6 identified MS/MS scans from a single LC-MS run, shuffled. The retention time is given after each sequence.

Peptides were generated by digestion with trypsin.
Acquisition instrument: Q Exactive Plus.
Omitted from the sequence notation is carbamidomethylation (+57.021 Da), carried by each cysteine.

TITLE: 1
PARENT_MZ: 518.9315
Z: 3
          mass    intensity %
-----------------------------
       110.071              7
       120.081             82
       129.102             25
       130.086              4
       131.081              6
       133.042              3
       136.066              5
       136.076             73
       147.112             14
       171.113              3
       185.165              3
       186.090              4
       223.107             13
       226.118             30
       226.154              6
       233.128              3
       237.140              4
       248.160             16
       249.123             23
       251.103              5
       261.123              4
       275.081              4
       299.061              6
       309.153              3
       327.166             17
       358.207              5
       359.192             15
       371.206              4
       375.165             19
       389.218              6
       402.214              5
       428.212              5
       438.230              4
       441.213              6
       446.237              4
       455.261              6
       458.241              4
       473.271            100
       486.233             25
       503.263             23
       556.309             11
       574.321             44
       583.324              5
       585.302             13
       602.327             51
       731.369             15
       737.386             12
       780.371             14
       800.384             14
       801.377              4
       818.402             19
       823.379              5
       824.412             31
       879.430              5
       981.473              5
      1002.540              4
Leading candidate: KPYNVESYTPQTK (almost certain)
Labelled peaks: y4 473.27, imm. Y 136.08, b5 602.33, y5 574.32, y7 824.41, internal-PQ 226.12, b4-17 486.23, y1-18 129.10, b4 503.26, internal-PYN 375.17, b7 818.40, internal-TPQ 327.17, y2 248.16, y3-17 359.19, b6 731.37, b7-18 800.38, y1 147.11, b5-17 585.30, internal-SY-28 223.11, y6 737.39, y5-18 556.31, b3 389.22, y4-18 455.26, b2 226.15, b8 981.47, internal-TPQT 428.21, y3-18 358.21, internal-SY 251.10, y1-17 130.09, internal-PY 261.12, b7-17 801.38, y4^2 237.14, b3-18 371.21, internal-TPQ-18 309.15, internal-PY-28 233.13
Retention time: 51.5 min

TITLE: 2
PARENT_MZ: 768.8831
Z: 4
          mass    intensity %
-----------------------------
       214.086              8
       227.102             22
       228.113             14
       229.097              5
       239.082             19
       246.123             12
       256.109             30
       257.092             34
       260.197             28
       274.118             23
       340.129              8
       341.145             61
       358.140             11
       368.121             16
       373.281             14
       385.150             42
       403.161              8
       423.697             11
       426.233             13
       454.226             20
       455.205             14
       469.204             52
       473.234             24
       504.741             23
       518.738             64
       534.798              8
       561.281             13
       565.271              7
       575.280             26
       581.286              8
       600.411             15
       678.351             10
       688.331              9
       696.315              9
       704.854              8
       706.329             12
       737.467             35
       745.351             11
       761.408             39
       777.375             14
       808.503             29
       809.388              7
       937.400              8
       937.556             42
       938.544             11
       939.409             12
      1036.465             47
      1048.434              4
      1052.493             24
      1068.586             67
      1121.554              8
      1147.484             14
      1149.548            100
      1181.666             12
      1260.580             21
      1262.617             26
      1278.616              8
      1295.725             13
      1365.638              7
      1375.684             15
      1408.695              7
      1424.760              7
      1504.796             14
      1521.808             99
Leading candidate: WSEPPTCLHACVIPENIMEAHNIILK (almost certain)
Labelled peaks: y13 1521.81, y9 1068.59, internal-PEN 341.15, b3-18 385.15, y13^2 761.41, y6 737.47, b2-18 256.11, y7 808.50, y2 260.20, b2 274.12, internal-IPEN 454.23, y5 600.41, y3 373.28, y11 1295.73, a2 246.12, internal-PPTCLH 706.33, y10 1181.67, y9^2 534.80, b3 403.16, y12 1424.76
Retention time: 141.2 min

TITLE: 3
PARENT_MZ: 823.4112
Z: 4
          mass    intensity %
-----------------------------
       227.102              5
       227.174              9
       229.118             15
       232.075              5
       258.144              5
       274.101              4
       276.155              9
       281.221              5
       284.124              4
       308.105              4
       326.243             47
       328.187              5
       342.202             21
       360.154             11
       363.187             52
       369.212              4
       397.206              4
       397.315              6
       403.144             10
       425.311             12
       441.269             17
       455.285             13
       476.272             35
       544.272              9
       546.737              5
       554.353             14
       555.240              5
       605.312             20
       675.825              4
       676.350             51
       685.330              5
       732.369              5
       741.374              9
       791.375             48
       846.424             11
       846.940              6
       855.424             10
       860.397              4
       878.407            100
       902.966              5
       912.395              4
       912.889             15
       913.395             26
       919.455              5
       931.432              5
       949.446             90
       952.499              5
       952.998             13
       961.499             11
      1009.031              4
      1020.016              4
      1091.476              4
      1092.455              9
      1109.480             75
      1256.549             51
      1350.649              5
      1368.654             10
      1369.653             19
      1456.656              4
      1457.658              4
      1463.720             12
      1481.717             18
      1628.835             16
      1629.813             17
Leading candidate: VLIVEPEGIKQEHTFNSLFCASDAEISEK (almost certain)
Labelled peaks: y8 878.41, y9 949.45, y10 1109.48, y3 363.19, y11 1256.55, y6 676.35, y7 791.38, b3 326.24, y4 476.27, internal-IVE 342.20, y5 605.31, internal-VE 229.12, b5 554.35, internal-LIVE 455.29, b17-17^2 953.00, b4 425.31, b17^2 961.50, internal-SDAE 403.14, y10-17 1092.46, y2 276.16, internal-LI 227.17, a4 397.32, internal-EP 227.10, y2-18 258.14, b17-18^2 952.50, y10^2 555.24, internal-CA 232.08, y9-18 931.43, y13 iso1 1457.66, y13 1456.66, internal-PEG 284.12, internal-PEGI 397.21, internal-FC 308.11, y8-18 860.40, internal-ASD 274.10, b18-18^2 1009.03
Retention time: 133.3 min

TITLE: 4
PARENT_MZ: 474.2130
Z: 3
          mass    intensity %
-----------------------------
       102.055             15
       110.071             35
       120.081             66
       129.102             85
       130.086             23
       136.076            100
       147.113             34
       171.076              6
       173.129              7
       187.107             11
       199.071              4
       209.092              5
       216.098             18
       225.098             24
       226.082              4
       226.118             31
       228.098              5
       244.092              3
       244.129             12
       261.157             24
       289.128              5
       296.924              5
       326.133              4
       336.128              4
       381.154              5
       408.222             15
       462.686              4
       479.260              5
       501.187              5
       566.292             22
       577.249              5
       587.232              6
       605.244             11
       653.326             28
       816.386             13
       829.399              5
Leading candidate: NEHSHYSSAFNK (almost certain)
Labelled peaks: imm. Y 136.08, y1-18 129.10, imm. F 120.08, imm. H 110.07, y1 147.11, y6 653.33, internal-HS 225.10, y2 261.16, y1-17 130.09, y5 566.29, a2 216.10, imm. E 102.06, y3 408.22, y7 816.39, y2-17 244.13, b5 605.24, b5-18 587.23, y4 479.26, a5 577.25, b3 381.15, b8-18^2 462.69, b2-18 226.08, b2 244.09
Retention time: 28.8 min

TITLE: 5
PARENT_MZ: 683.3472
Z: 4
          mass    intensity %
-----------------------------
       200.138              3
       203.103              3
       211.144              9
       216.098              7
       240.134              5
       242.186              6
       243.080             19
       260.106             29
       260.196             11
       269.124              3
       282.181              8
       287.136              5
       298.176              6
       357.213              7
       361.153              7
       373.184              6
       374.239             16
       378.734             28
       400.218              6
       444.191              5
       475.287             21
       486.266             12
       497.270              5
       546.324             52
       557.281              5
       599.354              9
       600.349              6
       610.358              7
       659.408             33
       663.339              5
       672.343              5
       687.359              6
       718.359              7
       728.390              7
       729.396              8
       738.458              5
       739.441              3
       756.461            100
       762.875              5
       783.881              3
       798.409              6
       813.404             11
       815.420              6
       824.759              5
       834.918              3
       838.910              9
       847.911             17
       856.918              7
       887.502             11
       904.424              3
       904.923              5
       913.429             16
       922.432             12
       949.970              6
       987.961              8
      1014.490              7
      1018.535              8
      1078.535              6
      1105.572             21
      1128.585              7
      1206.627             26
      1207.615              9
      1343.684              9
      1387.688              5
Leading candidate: MQTTIKENVDNLHTSMMPLATNLK (almost certain)
Labelled peaks: y7 756.46, y5 546.32, y6 659.41, b2 260.11, y7^2 378.73, y11 1206.63, y10 1105.57, y4 475.29, b2-17 243.08, b15-18^2 847.91, y3 374.24, b16-18^2 913.43, y13^3 486.27, b16^2 922.43, b14^2 813.40, y8 887.50, y2 260.20, internal-PL 211.14, y12 1343.68, internal-PLA 282.18, y9 1018.54, b17^2 987.96, internal-PLATNL 610.36, b15^2 856.92, internal-TN 216.10, b3 361.15, y3-17 357.21, y18^2 1014.49, y2-18 242.19, y17^2 949.97, y19^2 1078.54, internal-LATN 400.22, y12^2 672.34, internal-PLATN 497.27, b4-18 444.19, b13^2 762.88, internal-ATN 287.14, b5-18 557.28, b12 1387.69, y7-18 738.46, y12-18^2 663.34, internal-ATN-18 269.12, internal-TT 203.10, y7-17 739.44
Retention time: 112.3 min

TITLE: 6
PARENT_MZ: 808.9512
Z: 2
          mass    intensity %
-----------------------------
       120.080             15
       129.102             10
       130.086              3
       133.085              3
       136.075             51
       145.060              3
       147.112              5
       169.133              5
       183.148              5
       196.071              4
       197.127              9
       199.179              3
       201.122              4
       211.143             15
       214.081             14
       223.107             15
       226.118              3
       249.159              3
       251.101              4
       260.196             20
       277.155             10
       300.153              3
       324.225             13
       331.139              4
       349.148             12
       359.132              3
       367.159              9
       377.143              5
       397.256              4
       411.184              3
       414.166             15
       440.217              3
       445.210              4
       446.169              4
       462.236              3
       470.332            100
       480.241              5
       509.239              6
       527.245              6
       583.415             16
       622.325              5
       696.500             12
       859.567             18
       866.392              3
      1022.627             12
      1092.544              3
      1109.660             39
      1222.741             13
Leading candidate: GSSYLSYYLLPLLK (almost certain)
Labelled peaks: y4 470.33, imm. Y 136.08, y9 1109.66, y2 260.20, y7 859.57, y5 583.42, internal-LP 211.14, internal-SYY 414.17, internal-SY-28 223.11, b3-18 214.08, y10 1222.74, internal-LLP 324.23, y6 696.50, y8 1022.63, y1-18 129.10, internal-YL 277.16, internal-YLSY 527.25, b4-18 377.14, internal-LP-28 183.15, y1 147.11, internal-SY 251.10, internal-LS 201.12, internal-YL-28 249.16, internal-YYL 440.22, y1-17 130.09, b2 145.06
Retention time: 161.7 min